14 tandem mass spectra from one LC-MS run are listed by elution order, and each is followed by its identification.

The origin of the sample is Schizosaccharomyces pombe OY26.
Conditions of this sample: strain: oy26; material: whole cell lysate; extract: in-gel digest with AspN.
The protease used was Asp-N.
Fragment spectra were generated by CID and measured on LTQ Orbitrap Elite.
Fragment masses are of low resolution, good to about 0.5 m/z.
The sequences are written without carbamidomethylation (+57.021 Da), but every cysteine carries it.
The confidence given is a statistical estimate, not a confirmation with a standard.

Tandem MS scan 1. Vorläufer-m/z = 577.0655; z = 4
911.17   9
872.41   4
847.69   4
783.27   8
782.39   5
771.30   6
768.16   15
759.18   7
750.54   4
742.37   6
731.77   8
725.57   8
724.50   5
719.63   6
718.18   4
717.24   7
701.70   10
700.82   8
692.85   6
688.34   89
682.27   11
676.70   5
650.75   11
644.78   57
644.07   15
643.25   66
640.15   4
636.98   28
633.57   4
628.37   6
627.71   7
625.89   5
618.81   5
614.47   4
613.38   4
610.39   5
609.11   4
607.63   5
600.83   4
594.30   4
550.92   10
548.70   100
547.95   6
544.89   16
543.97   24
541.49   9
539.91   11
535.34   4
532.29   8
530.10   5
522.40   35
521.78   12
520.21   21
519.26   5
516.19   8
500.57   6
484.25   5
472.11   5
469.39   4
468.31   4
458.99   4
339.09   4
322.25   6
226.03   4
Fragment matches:
y_5: 643.25
y_6 +K: 771.30
y_7 +T: 872.41
y_11²⁺: 636.98
y_13²⁺ +YK: 782.39
y_13³⁺: 522.40
y_15²⁺ +KE: 911.17
y_16³⁺ +Q: 650.75
y_17³⁺ +L: 688.34
b_5: 613.38
b_6 +E: 742.37
b_13²⁺: 768.16
b_11²⁺ or y_17-H2O³⁺: 682.27
y_5 iso1: 644.07
Peptide: DKLQKEYKESLATKPREEI - 99%

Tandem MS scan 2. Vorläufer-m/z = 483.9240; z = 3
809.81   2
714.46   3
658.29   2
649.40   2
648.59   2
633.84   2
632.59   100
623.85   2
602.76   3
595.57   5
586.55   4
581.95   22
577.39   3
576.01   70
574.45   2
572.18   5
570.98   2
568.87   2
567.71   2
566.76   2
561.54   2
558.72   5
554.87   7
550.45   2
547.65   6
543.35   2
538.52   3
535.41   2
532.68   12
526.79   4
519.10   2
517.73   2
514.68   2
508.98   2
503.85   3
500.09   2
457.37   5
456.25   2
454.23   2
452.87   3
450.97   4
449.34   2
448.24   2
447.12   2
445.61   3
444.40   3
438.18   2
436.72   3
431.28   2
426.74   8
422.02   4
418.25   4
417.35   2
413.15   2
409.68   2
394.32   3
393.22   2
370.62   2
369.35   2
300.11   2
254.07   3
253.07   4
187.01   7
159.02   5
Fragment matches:
y_4: 444.40
y_7²⁺ +TKN: 394.32
y_8²⁺ +I: 450.97
y_9²⁺ +Y: 532.68
y_10²⁺ +S: 576.01
y_11²⁺ +I: 632.59
Peptide: DAISYITKNPEAK - 99%

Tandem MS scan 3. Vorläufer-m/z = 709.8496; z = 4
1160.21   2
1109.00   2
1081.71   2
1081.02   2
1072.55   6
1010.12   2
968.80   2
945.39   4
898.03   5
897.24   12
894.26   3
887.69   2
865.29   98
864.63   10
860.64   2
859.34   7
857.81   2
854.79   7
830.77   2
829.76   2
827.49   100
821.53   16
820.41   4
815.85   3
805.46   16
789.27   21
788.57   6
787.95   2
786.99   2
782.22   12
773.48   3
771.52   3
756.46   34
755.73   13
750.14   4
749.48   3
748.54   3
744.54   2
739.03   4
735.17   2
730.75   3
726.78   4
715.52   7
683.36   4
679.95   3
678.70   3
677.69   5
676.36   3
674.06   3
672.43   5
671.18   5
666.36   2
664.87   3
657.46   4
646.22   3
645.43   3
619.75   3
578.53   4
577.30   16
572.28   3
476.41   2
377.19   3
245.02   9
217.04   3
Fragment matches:
y_3 +TKE: 377.19
y_4 +V: 476.41
y_5 +T: 577.30
y_6 +V: 676.36
y_8 +GS: 820.41
y_14²⁺: 756.46
y_21³⁺: 755.73
y_23³⁺ +DV: 827.49
b_2 +DE: 245.02
b_5 +IDV: 572.28
b_25³⁺: 897.24
a_2: 217.04
Peptide: DEIDVSIEKAQPHHLGSCGSVTVTKE - 99%

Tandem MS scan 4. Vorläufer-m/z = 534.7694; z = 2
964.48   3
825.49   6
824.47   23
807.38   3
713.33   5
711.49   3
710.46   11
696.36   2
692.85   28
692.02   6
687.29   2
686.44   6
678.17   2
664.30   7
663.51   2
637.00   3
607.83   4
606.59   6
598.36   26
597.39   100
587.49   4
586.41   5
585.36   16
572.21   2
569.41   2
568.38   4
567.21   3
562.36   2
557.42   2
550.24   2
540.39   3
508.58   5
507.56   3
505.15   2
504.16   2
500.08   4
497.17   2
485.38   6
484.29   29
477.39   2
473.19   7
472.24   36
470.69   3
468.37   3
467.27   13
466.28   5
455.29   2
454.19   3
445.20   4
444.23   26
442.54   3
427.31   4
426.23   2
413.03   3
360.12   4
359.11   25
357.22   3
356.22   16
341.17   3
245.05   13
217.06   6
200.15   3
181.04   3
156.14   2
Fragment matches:
y_1 +H: 156.14
y_3 +SI: 356.22
y_4 +Q: 484.29
y_5 +I: 597.39
y_6 +I: 710.46
y_7 +N: 824.47
b_2 +DE: 245.05
b_3 +N: 359.11
b_4 +I: 472.24
b_5 +I: 585.36
b_6 +Q: 713.33
y_4-H2O: 466.28
y_4-NH3: 467.27
y_7-NH3: 807.38
b_3-H2O: 341.17
b_4-H2O: 454.19
b_5-H2O: 567.21
b_5-NH3: 568.38
b_6-NH3: 696.36
a_2: 217.06
a_4: 444.23
y_3 iso1: 357.22
b_3 iso1: 360.12
y_4-NH3 iso1: 468.37
b_4 iso1: 473.19
y_4 iso1: 485.38
b_5-NH3 iso1: 569.41
b_5 iso1: 586.41
y_5 iso1: 598.36
y_6 iso1: 711.49
y_7 iso1: 825.49
Peptide: DENIIQSIH - 99%

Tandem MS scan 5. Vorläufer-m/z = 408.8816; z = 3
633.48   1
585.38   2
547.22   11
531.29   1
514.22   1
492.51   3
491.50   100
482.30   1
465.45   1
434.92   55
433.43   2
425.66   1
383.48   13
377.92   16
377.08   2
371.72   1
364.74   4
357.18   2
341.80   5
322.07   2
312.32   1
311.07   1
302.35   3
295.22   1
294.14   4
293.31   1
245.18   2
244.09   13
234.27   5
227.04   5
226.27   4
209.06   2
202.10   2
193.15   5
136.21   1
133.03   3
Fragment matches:
y_5²⁺: 341.80
y_7²⁺ +GE: 434.92
y_8²⁺ +L: 491.50
b_2 +DQ: 244.09
b_2-NH3: 227.04
Peptide: DQLGELMKKY - 90%

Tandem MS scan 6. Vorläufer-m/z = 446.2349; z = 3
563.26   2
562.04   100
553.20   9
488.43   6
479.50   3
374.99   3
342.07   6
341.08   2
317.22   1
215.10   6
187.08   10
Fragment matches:
y_3 +GKL: 317.22
y_8²⁺: 488.43
y_9²⁺ +F: 562.04
y_9³⁺: 374.99
b_2 +DV: 215.10
y_8-H2O²⁺: 479.50
a_2: 187.08
y_9-H2O²⁺ or y_9-NH3²⁺: 553.20
Peptide: DVFEKWNTGKL - 90%

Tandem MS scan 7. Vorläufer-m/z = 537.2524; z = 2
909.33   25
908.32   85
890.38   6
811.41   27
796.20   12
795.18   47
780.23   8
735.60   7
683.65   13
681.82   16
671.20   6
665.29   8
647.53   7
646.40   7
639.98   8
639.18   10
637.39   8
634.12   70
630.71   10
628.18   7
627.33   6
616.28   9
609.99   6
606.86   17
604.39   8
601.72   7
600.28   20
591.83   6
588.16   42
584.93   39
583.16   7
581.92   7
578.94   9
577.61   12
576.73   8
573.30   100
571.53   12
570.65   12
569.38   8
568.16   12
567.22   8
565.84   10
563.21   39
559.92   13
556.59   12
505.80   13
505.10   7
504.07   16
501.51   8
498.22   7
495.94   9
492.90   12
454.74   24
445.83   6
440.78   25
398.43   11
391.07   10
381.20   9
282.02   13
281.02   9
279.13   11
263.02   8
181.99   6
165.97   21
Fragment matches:
y_1 +F: 165.97
y_2 +I: 279.13
y_7: 811.41
b_2 +DM[+15.9949]: 263.02
b_4 +GA: 391.07
b_7 +KFE: 795.18
b_8 +I: 908.32
y_5-H2O: 665.29
b_8-H2O: 890.38
b_7 iso1: 796.20
b_8 iso1: 909.33
Peptide: DM[+15.9949]GAKFEIF - 95%

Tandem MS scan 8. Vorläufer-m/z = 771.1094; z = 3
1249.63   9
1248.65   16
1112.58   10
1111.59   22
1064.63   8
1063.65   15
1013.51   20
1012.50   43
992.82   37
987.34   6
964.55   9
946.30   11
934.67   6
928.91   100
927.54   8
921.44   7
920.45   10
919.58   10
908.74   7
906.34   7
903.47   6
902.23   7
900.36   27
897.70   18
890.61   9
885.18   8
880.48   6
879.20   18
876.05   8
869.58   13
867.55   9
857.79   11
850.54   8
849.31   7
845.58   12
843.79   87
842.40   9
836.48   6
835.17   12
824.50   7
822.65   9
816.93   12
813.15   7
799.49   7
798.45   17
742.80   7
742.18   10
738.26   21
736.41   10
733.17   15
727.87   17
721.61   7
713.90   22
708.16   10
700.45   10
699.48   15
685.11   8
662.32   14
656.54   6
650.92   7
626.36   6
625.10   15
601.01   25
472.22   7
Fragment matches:
y_4: 472.22
y_7 +VRA: 798.45
y_9 +DV: 1012.50
y_10 +V: 1111.59
y_11 +H: 1248.65
y_11²⁺: 625.10
y_14²⁺ +AGV: 738.26
y_16²⁺ +PI: 843.79
y_18²⁺ +GL: 928.91
y_19²⁺ +K: 992.82
y_19³⁺: 662.32
b_6: 626.36
b_8 +PI: 836.48
b_10 +AG: 964.55
b_11 +V: 1063.65
b_12²⁺ +H: 601.01
b_14²⁺ +VD: 708.16
b_17²⁺ +VVR: 885.18
y_8-NH3: 880.48
b_17-H2O²⁺: 876.05
y_7 iso1: 799.49
y_9 iso1: 1013.51
b_11 iso1: 1064.63
y_10 iso1: 1112.58
y_11 iso1: 1249.63
Peptide: DVLKGLPIAGVHVDVVRAPENL - 99%

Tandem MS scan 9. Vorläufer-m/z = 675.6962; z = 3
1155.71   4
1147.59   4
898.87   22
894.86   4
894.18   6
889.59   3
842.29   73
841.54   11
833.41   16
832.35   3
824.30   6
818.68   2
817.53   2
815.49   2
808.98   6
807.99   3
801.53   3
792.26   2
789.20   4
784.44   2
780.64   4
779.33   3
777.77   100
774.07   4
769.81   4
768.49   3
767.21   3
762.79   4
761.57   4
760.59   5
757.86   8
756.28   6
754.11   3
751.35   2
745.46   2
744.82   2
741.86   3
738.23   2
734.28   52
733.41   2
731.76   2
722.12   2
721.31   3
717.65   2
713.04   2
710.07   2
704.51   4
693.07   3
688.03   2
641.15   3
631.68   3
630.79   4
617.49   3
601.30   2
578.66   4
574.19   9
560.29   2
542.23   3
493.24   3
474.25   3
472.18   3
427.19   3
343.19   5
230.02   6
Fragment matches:
y_10: 1155.71
y_13²⁺ +PVD: 734.28
y_14²⁺ +S: 777.77
y_15²⁺ +E: 842.29
y_16²⁺ +L: 898.87
b_2 +DN: 230.02
b_3 +L: 343.19
b_4 +E: 472.18
b_5-NH3: 542.23
y_15-H2O²⁺ or y_15-NH3²⁺: 833.41
Peptide: DNLESPVDPELVISELKK - 90%

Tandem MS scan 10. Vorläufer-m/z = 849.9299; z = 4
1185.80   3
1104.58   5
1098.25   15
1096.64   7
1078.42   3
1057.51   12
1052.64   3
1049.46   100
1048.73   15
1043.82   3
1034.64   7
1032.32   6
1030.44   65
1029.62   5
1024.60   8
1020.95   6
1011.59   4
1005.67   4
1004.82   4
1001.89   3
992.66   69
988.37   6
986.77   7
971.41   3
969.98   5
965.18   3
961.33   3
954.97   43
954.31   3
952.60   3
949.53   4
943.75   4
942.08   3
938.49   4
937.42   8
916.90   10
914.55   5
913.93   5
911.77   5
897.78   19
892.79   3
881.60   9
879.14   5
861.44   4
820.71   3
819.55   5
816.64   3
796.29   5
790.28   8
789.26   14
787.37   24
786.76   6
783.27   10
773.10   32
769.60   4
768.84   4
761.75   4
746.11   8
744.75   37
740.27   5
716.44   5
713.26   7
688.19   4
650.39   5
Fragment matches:
y_6: 650.39
b_8: 937.42
b_20³⁺: 789.26
b_23³⁺ +DPL: 897.78
b_29³⁺: 1098.25
b_8 iso1: 938.49
Peptide: DAIKYQAFPNEKKPDEVYVEDPLGNLIGFS - 90%

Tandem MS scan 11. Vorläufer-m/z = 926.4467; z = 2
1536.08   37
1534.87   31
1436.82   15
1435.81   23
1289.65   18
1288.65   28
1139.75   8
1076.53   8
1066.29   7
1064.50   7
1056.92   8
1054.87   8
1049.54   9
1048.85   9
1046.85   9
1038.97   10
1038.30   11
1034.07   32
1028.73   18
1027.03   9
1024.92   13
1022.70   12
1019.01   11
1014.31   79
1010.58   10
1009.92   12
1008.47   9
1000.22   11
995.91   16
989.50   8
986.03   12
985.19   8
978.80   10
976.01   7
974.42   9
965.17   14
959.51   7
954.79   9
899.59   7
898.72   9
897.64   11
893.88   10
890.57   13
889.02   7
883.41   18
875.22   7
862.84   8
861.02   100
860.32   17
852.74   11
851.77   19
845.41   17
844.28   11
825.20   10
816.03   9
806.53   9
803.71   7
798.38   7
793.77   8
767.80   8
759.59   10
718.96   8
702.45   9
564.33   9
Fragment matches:
y_5: 564.33
y_7 +EL: 806.53
b_12: 1288.65
b_13 +F: 1435.81
b_14 +V: 1534.87
b_12 iso1: 1289.65
b_13 iso1: 1436.82
Peptide: DASSLSNGWKELFVNAN - 90%

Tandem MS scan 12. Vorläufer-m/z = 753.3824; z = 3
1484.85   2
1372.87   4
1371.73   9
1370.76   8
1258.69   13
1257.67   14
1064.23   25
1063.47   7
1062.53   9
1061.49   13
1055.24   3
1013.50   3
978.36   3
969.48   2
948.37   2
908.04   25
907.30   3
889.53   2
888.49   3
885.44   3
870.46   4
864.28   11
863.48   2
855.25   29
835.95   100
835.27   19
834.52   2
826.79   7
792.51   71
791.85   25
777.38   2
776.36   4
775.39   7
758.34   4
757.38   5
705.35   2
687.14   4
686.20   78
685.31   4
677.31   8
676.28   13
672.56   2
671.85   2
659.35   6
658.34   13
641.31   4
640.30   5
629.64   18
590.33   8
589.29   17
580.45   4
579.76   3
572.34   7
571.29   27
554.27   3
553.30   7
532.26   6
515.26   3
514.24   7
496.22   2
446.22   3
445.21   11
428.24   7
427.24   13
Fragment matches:
y_4: 445.21
y_5 +S: 532.26
y_6 +G: 589.29
y_7 +S: 676.28
y_8 +V: 775.39
y_9 +L: 888.49
b_8: 705.35
b_9 +E: 834.52
b_10 +N: 948.37
b_11 +L: 1061.49
b_12²⁺ +P: 579.76
b_13 +V: 1257.67
b_13²⁺: 629.64
b_14 +I: 1370.76
b_14²⁺: 686.20
b_16²⁺ +LV: 791.85
b_17²⁺ +S: 835.27
b_18²⁺ +G: 864.28
y_4-H2O: 427.24
y_5-H2O: 514.24
y_7-H2O: 658.34
y_8-H2O: 757.38
y_9-H2O: 870.46
b_18-H2O²⁺: 855.25
y_4 iso1: 446.22
y_6 iso1: 590.33
y_8 iso1: 776.36
y_9 iso1: 889.53
b_11 iso1: 1062.53
b_13 iso1: 1258.69
b_14 iso1: 1371.73
Peptide: DGIGGAYAENLPVILVSGSPNTN - 99%

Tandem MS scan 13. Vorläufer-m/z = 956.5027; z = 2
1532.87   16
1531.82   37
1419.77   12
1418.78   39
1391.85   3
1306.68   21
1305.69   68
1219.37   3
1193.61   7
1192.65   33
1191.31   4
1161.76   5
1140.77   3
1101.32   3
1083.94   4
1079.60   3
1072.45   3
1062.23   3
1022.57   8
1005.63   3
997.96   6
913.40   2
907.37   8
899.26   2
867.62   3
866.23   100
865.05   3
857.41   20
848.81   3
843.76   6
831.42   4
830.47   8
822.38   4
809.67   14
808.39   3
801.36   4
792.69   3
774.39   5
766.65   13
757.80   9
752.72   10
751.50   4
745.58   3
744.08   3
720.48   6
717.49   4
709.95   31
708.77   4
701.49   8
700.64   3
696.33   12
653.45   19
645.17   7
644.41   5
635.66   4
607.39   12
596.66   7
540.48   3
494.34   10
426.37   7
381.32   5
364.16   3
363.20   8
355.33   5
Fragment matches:
y_3 +QAY: 381.32
y_4 +L: 494.34
y_5 +L: 607.39
y_6 +I: 720.48
y_9 +DGL: 1005.63
y_10 +R: 1161.76
b_6: 751.50
b_7 +R: 907.37
b_8 +D: 1022.57
b_9 +G: 1079.60
b_10 +L: 1192.65
b_11 +I: 1305.69
b_11²⁺: 653.45
b_12 +L: 1418.78
b_12²⁺: 709.95
b_13 +L: 1531.82
b_13²⁺: 766.65
b_15²⁺ +QA: 866.23
y_3-H2O: 363.20
b_10 iso1: 1193.61
b_11 iso1: 1306.68
b_12 iso1: 1419.77
b_13 iso1: 1532.87
Peptide: DFFNNLRDGLILLQAY - 99%

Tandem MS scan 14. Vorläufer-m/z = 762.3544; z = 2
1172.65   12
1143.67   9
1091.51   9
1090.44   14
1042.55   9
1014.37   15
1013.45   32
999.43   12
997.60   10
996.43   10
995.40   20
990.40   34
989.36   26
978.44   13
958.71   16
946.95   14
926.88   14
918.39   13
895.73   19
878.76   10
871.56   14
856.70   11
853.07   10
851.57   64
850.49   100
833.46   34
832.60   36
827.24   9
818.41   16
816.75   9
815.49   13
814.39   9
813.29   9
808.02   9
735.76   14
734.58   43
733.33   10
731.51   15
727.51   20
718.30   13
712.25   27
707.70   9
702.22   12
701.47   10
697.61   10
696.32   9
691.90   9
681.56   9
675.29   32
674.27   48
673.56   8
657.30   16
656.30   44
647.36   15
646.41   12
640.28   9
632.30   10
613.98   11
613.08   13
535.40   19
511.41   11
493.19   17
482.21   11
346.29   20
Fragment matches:
y_5: 535.40
y_8 +PFA: 850.49
y_9 +Y: 1013.45
b_4: 511.41
b_5 +Y: 674.27
b_7 +PF: 918.39
b_8 +A: 989.36
b_9 +T: 1090.44
b_4-H2O: 493.19
b_5-H2O: 656.30
b_5-H2O iso1: 657.30
y_8 iso1: 851.57
y_9 iso1: 1014.37
b_9 iso1: 1091.51
Peptide: DFTFYPFATVNTT - 90%